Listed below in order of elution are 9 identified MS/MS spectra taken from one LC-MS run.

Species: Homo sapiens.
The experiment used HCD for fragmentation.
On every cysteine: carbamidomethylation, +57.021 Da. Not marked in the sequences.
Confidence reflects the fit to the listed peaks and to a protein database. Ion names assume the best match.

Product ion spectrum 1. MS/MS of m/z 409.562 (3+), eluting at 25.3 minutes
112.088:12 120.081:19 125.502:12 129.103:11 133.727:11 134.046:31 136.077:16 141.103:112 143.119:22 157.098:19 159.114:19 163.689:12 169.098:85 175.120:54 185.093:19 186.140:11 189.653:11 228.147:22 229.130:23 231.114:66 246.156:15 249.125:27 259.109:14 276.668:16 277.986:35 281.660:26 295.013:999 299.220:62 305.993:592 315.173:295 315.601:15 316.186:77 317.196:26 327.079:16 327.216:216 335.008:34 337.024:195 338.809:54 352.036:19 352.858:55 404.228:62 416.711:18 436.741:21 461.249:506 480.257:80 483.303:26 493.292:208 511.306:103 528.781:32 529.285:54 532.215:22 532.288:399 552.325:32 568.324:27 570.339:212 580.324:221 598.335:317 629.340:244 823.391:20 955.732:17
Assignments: 175.12 -> y1 +R, 246.16 -> y2 +A, 317.20 -> y3 +A, 404.23 -> y4 +S, 461.25 -> y5 +G, 532.29 -> y6 +A, 629.34 -> y7 +P, 315.17 -> y7++, 228.15 -> b2 +RA, 327.22 -> b3 +V, 511.31 -> b5 +PS, 598.34 -> b6 +S, 229.13 -> y2-NH3, 493.29 -> b5-H2O, 580.32 -> b6-H2O, 299.22 -> a3, 483.30 -> a5, 570.34 -> a6, 141.10 -> internal PA-CO, 157.10 -> internal PS-CO, 169.10 -> internal PA, 185.09 -> internal PS, 112.09 -> immonium R-NH3
Best candidate: RAVPSSPAGSAAR, very high, 99%
Taxon: Homo sapiens

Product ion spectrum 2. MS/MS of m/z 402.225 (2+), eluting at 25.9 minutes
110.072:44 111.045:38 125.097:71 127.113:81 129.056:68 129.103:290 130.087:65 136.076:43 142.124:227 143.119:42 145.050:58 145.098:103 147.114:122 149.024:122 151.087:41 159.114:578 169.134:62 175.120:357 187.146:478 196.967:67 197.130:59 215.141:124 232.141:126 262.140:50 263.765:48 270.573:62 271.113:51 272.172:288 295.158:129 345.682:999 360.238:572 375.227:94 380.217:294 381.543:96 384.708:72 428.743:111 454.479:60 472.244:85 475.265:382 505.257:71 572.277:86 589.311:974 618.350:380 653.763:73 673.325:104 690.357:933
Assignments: 175.12 -> y1 +R, 232.14 -> y2 +G, 360.24 -> y3 +K, 475.27 -> y4 +D, 589.31 -> y5 +N, 295.16 -> y5++, 690.36 -> y6 +T, 345.68 -> y6++, 215.14 -> b2 +IT, 572.28 -> y5-NH3, 673.33 -> y6-NH3, 197.13 -> b2-H2O, 187.15 -> a2
Best candidate: ITNDKGR, very high, 99%

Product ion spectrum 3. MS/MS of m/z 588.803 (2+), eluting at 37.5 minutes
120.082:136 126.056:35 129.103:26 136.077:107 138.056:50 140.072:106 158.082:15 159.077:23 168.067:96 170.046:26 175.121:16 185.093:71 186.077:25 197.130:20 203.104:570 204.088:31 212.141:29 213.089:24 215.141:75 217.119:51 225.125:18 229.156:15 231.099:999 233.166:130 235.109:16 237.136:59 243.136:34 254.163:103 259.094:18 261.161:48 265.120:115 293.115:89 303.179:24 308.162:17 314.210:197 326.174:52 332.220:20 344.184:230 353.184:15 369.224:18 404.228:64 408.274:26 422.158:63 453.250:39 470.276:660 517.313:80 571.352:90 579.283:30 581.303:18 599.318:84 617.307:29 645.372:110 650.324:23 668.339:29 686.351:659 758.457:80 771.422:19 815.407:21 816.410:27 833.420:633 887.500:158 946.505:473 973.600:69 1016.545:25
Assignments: 217.12 -> y2 +PT, 470.28 -> y4 +PR, 599.32 -> y5 +E, 686.35 -> y6 +S, 833.42 -> y7 +F, 946.51 -> y8 +L, 231.10 -> b2 +TE, 344.18 -> b3 +L, 453.25 -> y4-NH3, 581.30 -> y5-H2O, 668.34 -> y6-H2O, 815.41 -> y7-H2O, 213.09 -> b2-H2O, 326.17 -> b3-H2O, 203.10 -> a2, 215.14 -> internal EL-CO, 225.13 -> internal EL-H2O, 233.17 -> internal LF-CO, 235.11 -> internal FS, 243.14 -> internal EL, 254.16 -> internal PR, 261.16 -> internal LF, 120.08 -> immonium F
Best candidate: TELFSEPRPT, very high, 99%
Taxon: Homo sapiens

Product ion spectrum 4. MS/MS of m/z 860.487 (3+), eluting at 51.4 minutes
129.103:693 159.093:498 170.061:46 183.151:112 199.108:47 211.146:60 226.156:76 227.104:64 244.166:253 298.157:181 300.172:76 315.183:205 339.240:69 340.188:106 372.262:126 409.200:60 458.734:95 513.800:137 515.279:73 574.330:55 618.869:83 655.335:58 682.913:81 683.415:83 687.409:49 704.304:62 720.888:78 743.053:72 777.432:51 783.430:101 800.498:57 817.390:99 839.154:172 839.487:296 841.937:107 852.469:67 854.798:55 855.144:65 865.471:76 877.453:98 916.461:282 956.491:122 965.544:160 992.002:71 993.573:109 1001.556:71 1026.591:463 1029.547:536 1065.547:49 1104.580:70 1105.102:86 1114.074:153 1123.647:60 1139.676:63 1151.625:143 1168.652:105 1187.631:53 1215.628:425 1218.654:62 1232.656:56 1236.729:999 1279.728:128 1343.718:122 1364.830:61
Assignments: 244.17 -> y2 +PK, 372.26 -> y3 +K, 574.33 -> y5 +SD, 687.41 -> y6 +L, 800.50 -> y7 +L, 1026.59 -> y9 +PE, 513.80 -> y9++, 1139.68 -> y10 +L, 1236.73 -> y11 +P, 618.87 -> y11++, 1364.83 -> y12 +K, 682.91 -> y12++, 704.30 -> b6, 817.39 -> b7 +L, 409.20 -> b7++, 916.46 -> b8 +V, 458.73 -> b8++, 1029.55 -> b9 +L, 515.28 -> b9++, 1215.63 -> b10 +W, 1343.72 -> b11 +K, 720.89 -> b12++ +P, 777.43 -> b13++ +L, 1104.58 -> b19++, 1168.65 -> b20++ +K, 129.10 -> y1-H2O, 226.16 -> y2-H2O, 852.47 -> b8-CH4SO, 965.54 -> b9-CH4SO, 1151.63 -> b10-CH4SO, 1279.73 -> b11-CH4SO, 1001.56 -> a9, 1187.63 -> a10, 839.15 -> prec-CH4SO+++, 854.80 -> prec-NH3+++, 183.15 -> internal PL-CO, 199.11 -> internal PE-CO, 211.15 -> internal PL, 227.10 -> internal PE, 300.17 -> internal LW, 315.18 -> internal WK, 339.24 -> internal KPL, 340.19 -> internal LPE, 655.34 -> internal PELLSD, 159.09 -> immonium W, 683.42 -> y12++ isotope, 839.49 -> prec-CH4SO+++ isotope
Best candidate: SRPSM[Oxidation]ELVLWKPLPELLSDKPK, very high, 99%
Taxon: Homo sapiens

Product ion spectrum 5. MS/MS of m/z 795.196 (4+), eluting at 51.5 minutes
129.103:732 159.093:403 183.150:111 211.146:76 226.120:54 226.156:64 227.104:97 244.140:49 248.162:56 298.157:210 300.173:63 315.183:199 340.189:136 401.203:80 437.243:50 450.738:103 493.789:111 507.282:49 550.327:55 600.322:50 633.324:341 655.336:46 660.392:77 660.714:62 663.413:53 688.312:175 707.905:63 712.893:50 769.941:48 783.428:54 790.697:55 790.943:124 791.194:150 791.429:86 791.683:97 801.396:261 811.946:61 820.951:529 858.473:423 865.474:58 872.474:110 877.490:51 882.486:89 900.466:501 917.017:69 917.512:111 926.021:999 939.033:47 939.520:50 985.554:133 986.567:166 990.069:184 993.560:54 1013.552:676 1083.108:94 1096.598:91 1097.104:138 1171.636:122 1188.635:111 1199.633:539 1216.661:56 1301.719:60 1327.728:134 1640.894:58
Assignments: 248.16 -> y2 +TK, 633.32 -> y6, 858.47 -> y8 +PK, 986.57 -> y9 +K, 493.79 -> y9++, 1188.64 -> y11 +SD, 1301.72 -> y12 +L, 707.91 -> y13++ +L, 1640.89 -> y15 +PE, 820.95 -> y15++, 877.49 -> y16++ +L, 926.02 -> y17++ +P, 990.07 -> y18++ +K, 1083.11 -> y19++ +W, 917.51 -> y24+++, 244.14 -> b2 +SR, 688.31 -> b6, 801.40 -> b7 +L, 401.20 -> b7++, 900.47 -> b8 +V, 450.74 -> b8++, 1013.55 -> b9 +L, 507.28 -> b9++, 1199.63 -> b10 +W, 600.32 -> b10++, 1327.73 -> b11 +K, 712.89 -> b12++ +P, 882.49 -> b15++ +LPE, 939.03 -> b16++ +L, 1096.60 -> b19++ +LSD, 939.52 -> b25+++, 129.10 -> y1-H2O, 811.95 -> y15-H2O++, 917.02 -> y17-H2O++, 872.47 -> a8, 985.55 -> a9, 1171.64 -> a10, 790.70 -> prec-H2O++++, 790.94 -> prec-NH3++++, 183.15 -> internal PL-CO, 211.15 -> internal PL, 226.16 -> internal KP, 227.10 -> internal PE, 300.17 -> internal LW, 315.18 -> internal WK, 340.19 -> internal LPE, 437.24 -> internal PLPE, 550.33 -> internal PLPEL, 655.34 -> internal PELLSD, 663.41 -> internal PLPELL, 159.09 -> immonium W, 791.19 -> prec-NH3++++ isotope, 1097.10 -> b19++ isotope
Best candidate: SRPSMELVLWKPLPELLSDKPKPSSNTK, very high, 99%
Taxon: Homo sapiens

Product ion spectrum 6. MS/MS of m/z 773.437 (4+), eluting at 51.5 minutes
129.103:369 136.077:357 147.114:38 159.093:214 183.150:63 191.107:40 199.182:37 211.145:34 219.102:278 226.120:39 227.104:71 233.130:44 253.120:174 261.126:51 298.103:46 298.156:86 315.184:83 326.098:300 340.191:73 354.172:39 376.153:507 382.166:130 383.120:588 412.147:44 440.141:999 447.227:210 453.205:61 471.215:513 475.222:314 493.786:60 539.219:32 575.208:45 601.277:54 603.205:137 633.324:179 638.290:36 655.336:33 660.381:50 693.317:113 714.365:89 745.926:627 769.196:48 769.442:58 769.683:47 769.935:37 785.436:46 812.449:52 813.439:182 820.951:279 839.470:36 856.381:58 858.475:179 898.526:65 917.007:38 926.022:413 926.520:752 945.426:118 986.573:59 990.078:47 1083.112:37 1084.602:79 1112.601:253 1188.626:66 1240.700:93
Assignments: 147.11 -> y1 +K, 633.32 -> y6, 858.48 -> y8 +PK, 986.57 -> y9 +K, 493.79 -> y9++, 1188.63 -> y11 +SD, 820.95 -> y15++, 926.02 -> y17++ +PL, 990.08 -> y18++ +K, 660.38 -> y18+++, 1083.11 -> y19++ +W, 601.28 -> b5, 714.37 -> b6 +L, 813.44 -> b7 +V, 926.52 -> b8 +L, 1112.60 -> b9 +W, 1240.70 -> b10 +K, 129.10 -> y1-H2O, 812.45 -> y15-NH3++, 917.01 -> y17-H2O++, 785.44 -> a7, 898.53 -> a8, 1084.60 -> a9, 340.19 -> internal LPE, 655.34 -> internal PELLSD, 159.09 -> immonium W
Best candidate: RPSMELVLWKPLPELLSDKPKPSSNTK, high, 90%
Taxon: Homo sapiens

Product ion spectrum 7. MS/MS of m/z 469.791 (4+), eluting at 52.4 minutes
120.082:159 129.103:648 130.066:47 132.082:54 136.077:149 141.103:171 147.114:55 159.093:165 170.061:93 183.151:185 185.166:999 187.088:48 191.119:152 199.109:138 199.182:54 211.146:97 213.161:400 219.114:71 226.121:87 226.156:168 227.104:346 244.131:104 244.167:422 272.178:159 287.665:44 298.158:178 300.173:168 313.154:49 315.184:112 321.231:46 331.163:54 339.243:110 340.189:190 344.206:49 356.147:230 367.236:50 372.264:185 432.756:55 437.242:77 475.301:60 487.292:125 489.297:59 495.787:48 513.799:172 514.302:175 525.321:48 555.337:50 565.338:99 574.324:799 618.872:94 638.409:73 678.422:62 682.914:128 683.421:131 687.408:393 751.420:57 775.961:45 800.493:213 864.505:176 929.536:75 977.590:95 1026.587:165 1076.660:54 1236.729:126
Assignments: 147.11 -> y1 +K, 244.17 -> y2 +P, 372.26 -> y3 +K, 487.29 -> y4 +D, 574.32 -> y5 +S, 287.67 -> y5++, 687.41 -> y6 +L, 344.21 -> y6++, 800.49 -> y7 +L, 929.54 -> y8 +E, 1026.59 -> y9 +P, 513.80 -> y9++, 1236.73 -> y11 +PL, 618.87 -> y11++, 682.91 -> y12++ +K, 775.96 -> y13++ +W, 555.34 -> y14+++ +L, 213.16 -> b2 +LV, 1076.66 -> b9, 129.10 -> y1-H2O, 226.16 -> y2-H2O, 185.17 -> a2, 183.15 -> internal PL-CO, 199.11 -> internal PE-CO, 211.15 -> internal PL, 227.10 -> internal PE, 244.13 -> internal DK, 272.18 -> internal LW-CO, 300.17 -> internal LW, 313.15 -> internal SDK-H2O, 315.18 -> internal WK, 331.16 -> internal SDK, 339.24 -> internal KPL, 340.19 -> internal LPE, 437.24 -> internal PLPE, 525.32 -> internal LWKP, 159.09 -> immonium W, 514.30 -> y9++ isotope, 683.42 -> y12++ isotope
Best candidate: LVLWKPLPELLSDKPK, very high, 99%
Taxon: Homo sapiens

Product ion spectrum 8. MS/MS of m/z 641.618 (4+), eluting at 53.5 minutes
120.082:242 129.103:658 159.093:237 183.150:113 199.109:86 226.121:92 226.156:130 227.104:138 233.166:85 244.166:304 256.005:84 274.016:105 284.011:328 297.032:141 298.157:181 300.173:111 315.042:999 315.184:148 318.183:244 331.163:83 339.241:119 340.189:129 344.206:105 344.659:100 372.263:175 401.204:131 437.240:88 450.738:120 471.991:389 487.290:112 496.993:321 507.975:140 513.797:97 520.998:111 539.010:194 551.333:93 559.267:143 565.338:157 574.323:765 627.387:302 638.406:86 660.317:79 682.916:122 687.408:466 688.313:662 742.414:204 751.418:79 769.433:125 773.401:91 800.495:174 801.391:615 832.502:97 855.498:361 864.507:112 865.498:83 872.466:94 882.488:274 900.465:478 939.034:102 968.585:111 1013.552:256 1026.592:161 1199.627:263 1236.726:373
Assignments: 244.17 -> y2 +PK, 372.26 -> y3 +K, 487.29 -> y4 +D, 574.32 -> y5 +S, 687.41 -> y6 +L, 344.21 -> y6++, 800.50 -> y7 +L, 1026.59 -> y9 +PE, 513.80 -> y9++, 1236.73 -> y11 +PL, 682.92 -> y12++ +K, 832.50 -> y14++ +LW, 559.27 -> b5, 688.31 -> b6 +E, 344.66 -> b6++, 801.39 -> b7 +L, 401.20 -> b7++, 900.47 -> b8 +V, 450.74 -> b8++, 1013.55 -> b9 +L, 1199.63 -> b10 +W, 769.43 -> b13++ +KPL, 882.49 -> b15++ +PE, 939.03 -> b16++ +L, 129.10 -> y1-H2O, 226.16 -> y2-H2O, 660.32 -> a6, 773.40 -> a7, 872.47 -> a8, 199.11 -> internal PE-CO, 227.10 -> internal PE, 300.17 -> internal LW, 315.18 -> internal WK, 331.16 -> internal SDK, 339.24 -> internal KPL, 340.19 -> internal LPE, 437.24 -> internal PLPE, 159.09 -> immonium W
Best candidate: SRPSMELVLWKPLPELLSDKPK, very high, 99%
Taxon: Homo sapiens

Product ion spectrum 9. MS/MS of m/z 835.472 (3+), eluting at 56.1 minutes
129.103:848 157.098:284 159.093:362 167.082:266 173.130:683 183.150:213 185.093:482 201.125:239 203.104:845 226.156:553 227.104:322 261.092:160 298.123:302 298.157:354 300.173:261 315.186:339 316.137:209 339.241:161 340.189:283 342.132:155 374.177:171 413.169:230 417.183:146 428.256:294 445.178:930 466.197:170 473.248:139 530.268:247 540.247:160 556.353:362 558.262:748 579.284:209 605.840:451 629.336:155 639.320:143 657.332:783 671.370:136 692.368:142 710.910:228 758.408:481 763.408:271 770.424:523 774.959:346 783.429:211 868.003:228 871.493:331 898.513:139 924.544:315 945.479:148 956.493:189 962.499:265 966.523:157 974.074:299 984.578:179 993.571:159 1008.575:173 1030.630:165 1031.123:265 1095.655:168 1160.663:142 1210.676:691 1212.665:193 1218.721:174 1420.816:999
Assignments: 203.10 -> y2 +PS, 428.26 -> y4 +PK, 556.35 -> y5 +K, 671.37 -> y6 +D, 758.41 -> y7 +S, 871.49 -> y8 +L, 984.58 -> y9 +L, 1210.68 -> y11 +PE, 605.84 -> y11++, 1420.82 -> y13 +PL, 710.91 -> y13++, 774.96 -> y14++ +K, 868.00 -> y15++ +W, 924.54 -> y16++ +L, 974.07 -> y17++ +V, 1160.66 -> y20++ +MEL, 185.09 -> b2 +PS, 316.14 -> b3 +M, 445.18 -> b4 +E, 558.26 -> b5 +L, 657.33 -> b6 +V, 770.42 -> b7 +L, 956.49 -> b8 +W, 167.08 -> b2-H2O, 298.12 -> b3-H2O, 540.25 -> b5-H2O, 639.32 -> b6-H2O, 966.52 -> b17-NH3++, 157.10 -> a2, 417.18 -> a4, 530.27 -> a5, 629.34 -> a6, 173.13 -> internal LS-CO, 201.13 -> internal LS, 226.16 -> internal KP, 227.10 -> internal PE, 261.09 -> internal ME, 300.17 -> internal LW, 315.19 -> internal WK, 339.24 -> internal KPL, 340.19 -> internal LPE, 374.18 -> internal MEL, 473.25 -> internal MELV, 159.09 -> immonium W
Best candidate: PSMELVLWKPLPELLSDKPKPS, very high, 99%
Taxon: Homo sapiens